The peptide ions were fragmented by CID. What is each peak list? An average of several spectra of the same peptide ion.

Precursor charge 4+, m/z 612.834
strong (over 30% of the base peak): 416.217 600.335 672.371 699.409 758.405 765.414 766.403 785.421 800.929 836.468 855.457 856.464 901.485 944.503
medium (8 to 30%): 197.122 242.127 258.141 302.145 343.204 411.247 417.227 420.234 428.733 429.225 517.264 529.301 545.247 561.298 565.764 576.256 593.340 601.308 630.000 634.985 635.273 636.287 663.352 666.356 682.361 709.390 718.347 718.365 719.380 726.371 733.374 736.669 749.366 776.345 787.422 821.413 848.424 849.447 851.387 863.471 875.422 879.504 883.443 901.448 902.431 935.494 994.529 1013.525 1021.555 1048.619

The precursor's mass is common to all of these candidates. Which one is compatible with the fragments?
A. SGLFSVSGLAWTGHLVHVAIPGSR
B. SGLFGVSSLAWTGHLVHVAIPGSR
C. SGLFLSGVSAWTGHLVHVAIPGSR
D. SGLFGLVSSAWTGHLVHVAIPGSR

B

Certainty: 99%
Ions assigned: 258.14 b_3; 302.15 y_3-NH3; 416.22 y_4; 417.23 y_4 M+1; 529.30 y_5; 561.30 b_6; 593.34 y_11²⁺; 600.34 y_6; 630.00 y_18³⁺; 663.35 y_13-H2O²⁺; 672.37 y_13²⁺; 699.41 y_7; 765.41 y_14²⁺; 800.93 y_15²⁺; 836.47 y_8; 848.42 b_9; 901.49 b_10-H2O; 935.49 y_18-H2O²⁺; 944.50 y_18²⁺; 1013.53 y_20-H2O²⁺; 1048.62 y_10